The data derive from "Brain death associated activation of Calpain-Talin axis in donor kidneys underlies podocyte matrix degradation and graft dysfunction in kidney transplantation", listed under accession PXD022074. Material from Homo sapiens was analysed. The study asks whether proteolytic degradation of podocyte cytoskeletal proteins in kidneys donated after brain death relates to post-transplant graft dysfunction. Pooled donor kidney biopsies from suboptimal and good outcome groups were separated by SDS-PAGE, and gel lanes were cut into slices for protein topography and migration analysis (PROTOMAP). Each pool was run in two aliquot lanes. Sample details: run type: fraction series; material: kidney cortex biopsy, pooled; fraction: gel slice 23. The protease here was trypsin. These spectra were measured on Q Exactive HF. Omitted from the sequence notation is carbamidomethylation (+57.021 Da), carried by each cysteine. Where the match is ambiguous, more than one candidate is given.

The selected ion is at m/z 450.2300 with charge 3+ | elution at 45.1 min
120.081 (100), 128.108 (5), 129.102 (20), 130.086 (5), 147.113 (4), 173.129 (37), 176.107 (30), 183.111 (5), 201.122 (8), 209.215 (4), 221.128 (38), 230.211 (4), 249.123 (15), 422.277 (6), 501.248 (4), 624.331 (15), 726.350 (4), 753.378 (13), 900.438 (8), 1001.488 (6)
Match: FTVTFESDKFK (confident, 99%)
Modifications: none | Molecular formula: C64H93N13O19 | Mass error: -2.1 ppm | Bonds covered: 7 of 10 | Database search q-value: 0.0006 | Protein: Galectin-2 (LGALS2, P05162) | Position in protein: 84-94 | Species: Homo sapiens | Order not shown by the fragments: F1-T2, S7-D8, K9-F10
Peak annotations: imm. F (120.081), y1-18 (129.102), y1-17 (130.086), y1 (147.113), int. TV-28 (173.129), int. TV-18 (183.111), int. TV (201.122), a2 (221.128), b2 (249.123), y3 (422.277), y8^2 (501.248), y5 (624.331), y6 (753.378), y7 (900.438), y8 (1001.488)